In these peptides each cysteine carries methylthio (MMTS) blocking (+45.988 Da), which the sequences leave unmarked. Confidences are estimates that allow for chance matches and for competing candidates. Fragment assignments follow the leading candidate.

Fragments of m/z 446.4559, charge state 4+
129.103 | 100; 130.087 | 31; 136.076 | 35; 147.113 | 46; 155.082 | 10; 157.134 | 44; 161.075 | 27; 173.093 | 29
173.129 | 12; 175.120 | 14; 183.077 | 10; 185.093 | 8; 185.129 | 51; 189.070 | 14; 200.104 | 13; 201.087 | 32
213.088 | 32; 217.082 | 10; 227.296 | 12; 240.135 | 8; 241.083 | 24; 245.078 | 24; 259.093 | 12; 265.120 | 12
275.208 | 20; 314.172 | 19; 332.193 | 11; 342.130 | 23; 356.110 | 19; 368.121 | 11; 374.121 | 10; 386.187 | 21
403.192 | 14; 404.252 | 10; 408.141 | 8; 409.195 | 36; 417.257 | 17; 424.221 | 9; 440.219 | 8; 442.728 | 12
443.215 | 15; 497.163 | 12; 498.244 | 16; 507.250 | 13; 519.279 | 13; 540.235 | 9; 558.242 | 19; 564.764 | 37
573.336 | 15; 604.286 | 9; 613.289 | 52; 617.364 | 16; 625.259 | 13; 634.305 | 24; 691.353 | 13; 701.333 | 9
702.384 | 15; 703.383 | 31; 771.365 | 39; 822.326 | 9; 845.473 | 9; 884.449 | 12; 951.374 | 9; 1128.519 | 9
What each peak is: y1 +K at 147.113, y2 +K at 275.208, y3 +E at 404.252, y4 +D at 519.279, y5 +D at 634.305, y6 +H at 771.365, y6++ at 386.187, y7 +I at 884.449, y7++ at 442.728, y8++ +E at 507.250, y9 +D at 1128.519, y9++ at 564.764, y10++ +P at 613.289, y10+++ at 409.195, b2 +LA at 185.129, b3 +E at 314.172, b4 +E at 443.215, b5 +D at 558.242, y1-H2O at 129.103, y1-NH3 at 130.087, y8-H2O++ at 498.244, y10-H2O++ at 604.286, b5-H2O at 540.235, a2 at 157.134, internal AE-CO at 173.093, internal AE-H2O at 183.077, internal DP-CO at 185.093, internal AE at 201.087, internal DP at 213.088, internal ED-CO at 217.082, internal EE-H2O at 241.083, internal ED at 245.078, internal EE at 259.093, internal EDP at 342.130, internal EED-H2O at 356.110, internal HDD at 368.121, internal EED at 374.121, internal HDDE at 497.163
Call: LAEEDPDEIHDDEKK
ID confidence: 0.99
Calculated mass: 1781.7956 Da
Precursor error: -0.6 ppm
Share of listed intensity explained: 71%
Cleavages seen: 13 of 14
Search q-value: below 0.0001
Order not shown by the fragments: L1-A2

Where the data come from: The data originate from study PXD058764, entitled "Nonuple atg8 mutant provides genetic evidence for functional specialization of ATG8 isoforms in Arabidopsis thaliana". Sample origin: Arabidopsis thaliana. Conditions of this sample: strain: Col-0; material: seedlings, 7-day-old; extract: streptavidin pull-down of biotinylated proteins, on-bead trypsin digest. Digestion of the proteins employed trypsin. Acquired on Orbitrap Exploris 480 with HCD.